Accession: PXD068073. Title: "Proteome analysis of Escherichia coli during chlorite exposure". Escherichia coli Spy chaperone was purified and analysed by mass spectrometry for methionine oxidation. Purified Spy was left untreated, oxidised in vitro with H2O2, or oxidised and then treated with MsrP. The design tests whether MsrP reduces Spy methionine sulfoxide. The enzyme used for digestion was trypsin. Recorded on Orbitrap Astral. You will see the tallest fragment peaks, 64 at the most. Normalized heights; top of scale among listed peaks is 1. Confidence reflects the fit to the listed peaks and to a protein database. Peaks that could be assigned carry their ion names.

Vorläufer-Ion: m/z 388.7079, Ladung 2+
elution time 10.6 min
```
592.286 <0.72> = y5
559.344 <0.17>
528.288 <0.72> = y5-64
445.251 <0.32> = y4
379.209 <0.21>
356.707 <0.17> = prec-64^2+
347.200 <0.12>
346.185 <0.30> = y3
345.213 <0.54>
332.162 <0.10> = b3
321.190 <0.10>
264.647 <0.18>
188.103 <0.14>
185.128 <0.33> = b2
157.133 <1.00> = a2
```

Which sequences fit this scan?
AIM(ox)VNGR (very strong, 98%)

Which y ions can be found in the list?
y3, y4 and y5.

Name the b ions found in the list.
b2 and b3.